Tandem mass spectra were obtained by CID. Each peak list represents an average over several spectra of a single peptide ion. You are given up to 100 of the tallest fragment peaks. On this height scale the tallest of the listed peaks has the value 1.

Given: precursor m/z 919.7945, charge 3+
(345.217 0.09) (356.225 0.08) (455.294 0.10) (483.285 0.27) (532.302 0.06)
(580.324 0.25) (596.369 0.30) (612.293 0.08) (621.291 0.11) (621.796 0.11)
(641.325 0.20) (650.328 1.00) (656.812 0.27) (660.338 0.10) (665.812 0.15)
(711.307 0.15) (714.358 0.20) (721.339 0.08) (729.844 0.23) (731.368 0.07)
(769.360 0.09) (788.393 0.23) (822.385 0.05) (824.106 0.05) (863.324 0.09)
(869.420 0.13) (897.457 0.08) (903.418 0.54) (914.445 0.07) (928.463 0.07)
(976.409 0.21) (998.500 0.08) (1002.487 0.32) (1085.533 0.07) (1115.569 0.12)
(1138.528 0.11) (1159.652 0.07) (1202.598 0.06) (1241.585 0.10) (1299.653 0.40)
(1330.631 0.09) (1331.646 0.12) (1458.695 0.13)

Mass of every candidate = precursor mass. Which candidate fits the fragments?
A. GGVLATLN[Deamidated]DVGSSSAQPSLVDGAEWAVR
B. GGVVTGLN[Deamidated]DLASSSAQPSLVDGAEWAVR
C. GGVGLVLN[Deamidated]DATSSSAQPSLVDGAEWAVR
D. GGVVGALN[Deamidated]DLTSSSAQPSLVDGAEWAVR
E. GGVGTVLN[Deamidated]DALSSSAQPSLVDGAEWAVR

C, i.e. GGVGLVLN[Deamidated]DATSSSAQPSLVDGAEWAVR. Counting the matched b and y ions gives 15 for A, 15 for B, 18 for C, 16 for D and 15 for E.

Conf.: 99%
Marked peaks: y3 345.217, a6 455.294, b6 483.285, b7 596.369, y12-H2O++ 641.325, y12++ 650.328, y5 660.338, y13++ 714.358, y6 731.368, y7 788.393, b10 897.457, y8 903.418, b11 998.500, y9 1002.487, b12 1085.533, y10 1115.569, y11 1202.598, b14-H2O 1241.585, y12 1299.653, b15 1330.631, b15 iso1 1331.646, b16 1458.695